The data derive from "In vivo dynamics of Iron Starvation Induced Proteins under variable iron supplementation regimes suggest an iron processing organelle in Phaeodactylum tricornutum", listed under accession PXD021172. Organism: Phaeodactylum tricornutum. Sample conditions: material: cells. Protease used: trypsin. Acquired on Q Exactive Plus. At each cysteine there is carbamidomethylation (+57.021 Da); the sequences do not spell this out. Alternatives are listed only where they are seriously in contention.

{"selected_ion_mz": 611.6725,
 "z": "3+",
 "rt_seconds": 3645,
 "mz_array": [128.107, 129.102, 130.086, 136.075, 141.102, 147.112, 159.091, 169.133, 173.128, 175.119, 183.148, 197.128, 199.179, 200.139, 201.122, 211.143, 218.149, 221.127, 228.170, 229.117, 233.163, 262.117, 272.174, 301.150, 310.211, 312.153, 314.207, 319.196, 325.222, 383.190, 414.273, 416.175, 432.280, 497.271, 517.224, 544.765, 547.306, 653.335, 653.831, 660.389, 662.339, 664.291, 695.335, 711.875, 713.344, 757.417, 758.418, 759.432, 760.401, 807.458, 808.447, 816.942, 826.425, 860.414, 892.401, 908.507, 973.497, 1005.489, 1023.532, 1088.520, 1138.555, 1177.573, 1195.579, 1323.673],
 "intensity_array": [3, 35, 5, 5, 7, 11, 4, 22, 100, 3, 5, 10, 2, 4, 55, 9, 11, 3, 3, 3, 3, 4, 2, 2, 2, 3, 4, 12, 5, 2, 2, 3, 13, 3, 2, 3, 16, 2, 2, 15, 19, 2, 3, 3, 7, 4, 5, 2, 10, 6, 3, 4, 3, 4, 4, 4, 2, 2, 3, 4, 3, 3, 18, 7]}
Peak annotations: 147.112 -> y1 | 218.149 -> y2 | 319.196 -> y3 | 432.280 -> y4 | 547.306 -> y5 | 660.389 -> y6 | 807.458 -> y7 | 908.507 -> y8 | 1023.532 -> y9 | 1138.555 -> y10 | 1195.579 -> y11 | 1323.673 -> y12 | 662.339 -> y12++ | 711.875 -> y13++ | 760.401 -> y14++ | 816.942 -> y15++ | 201.122 -> b2 | 314.207 -> b3 | 129.102 -> y1-H2O | 130.086 -> y1-NH3 | 200.139 -> y2-H2O | 414.273 -> y4-H2O | 1177.573 -> y11-H2O | 653.335 -> y12-H2O++ | 653.831 -> y12-NH3++ | 173.128 -> a2 | 169.133 -> internal PV-CO | 183.148 -> internal LP-CO | 197.128 -> internal PV | 211.143 -> internal LP | 228.170 -> internal VK | 229.117 -> internal LD | 301.150 -> internal KGD | 310.211 -> internal LPV | 325.222 -> internal PVK | 416.175 -> internal KGDD | 497.271 -> internal PVKGD
First choice: SLLPVKGDDTFLDLTAK 99%
PTMs: none
Elemental formula: C83H137N19O27
Intensity explained: 83%
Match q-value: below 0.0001
From protein: UTP--glucose-1-phosphate uridylyltransferase (PTTT1_LOCUS33050, A0A8J9X472)
Order not shown by the fragments: S1-L2